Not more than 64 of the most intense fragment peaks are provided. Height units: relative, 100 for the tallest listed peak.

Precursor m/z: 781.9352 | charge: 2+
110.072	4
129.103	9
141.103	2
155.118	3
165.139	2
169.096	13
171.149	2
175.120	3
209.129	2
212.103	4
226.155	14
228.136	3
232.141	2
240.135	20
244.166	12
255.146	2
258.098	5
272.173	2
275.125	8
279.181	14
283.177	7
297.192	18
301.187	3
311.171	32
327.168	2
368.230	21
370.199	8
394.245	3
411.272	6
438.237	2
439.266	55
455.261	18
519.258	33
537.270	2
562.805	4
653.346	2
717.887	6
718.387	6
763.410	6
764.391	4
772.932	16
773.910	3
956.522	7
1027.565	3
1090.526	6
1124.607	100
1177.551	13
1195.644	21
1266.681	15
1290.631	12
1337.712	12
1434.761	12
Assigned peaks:
ion	m/z
y1 +R	175.12
y2 +P	272.17
y10	956.52
y11 +A	1027.57
y12 +P	1124.61
y12++	562.81
y13 +A	1195.64
y14 +A	1266.68
y15 +A	1337.71
y16 +P	1434.76
y16++	717.89
b2 +KP	226.16
b3 +A	297.19
b4 +A	368.23
b5 +A	439.27
y2-NH3	255.15
b2-NH3	209.13
b3-H2O	279.18
a5	411.27
precursor-H2O++	772.93
int PA-CO	141.10
int PA	169.10
int PAA	240.14
int PAAA	311.17
int PAGT	327.17
y16++ iso1	718.39
Assignment: KPAAAPAGTGSTLPAPR
Probability correct: 99%
Chemical formula: C68H115N21O21
Calculated mass: 1561.8576 Da
Precursor error: -1.1 ppm
Matched intensity: 70%
Cleavages seen: 9 of 16
Protein's organism: Paracoccus denitrificans
Observed mass: 1561.856 Da
Stretches of unproven order: G8-A15

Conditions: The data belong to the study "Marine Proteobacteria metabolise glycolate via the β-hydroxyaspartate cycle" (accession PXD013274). This sample is of Paracoccus denitrificans PD1222 origin. Sample details: strain: PD1222; material: cells; time: mid-exponential phase; extract: SDS lysate, tryptic peptides (SP3). Proteins were cut into peptides with trypsin. Note that the instrument was Q Exactive.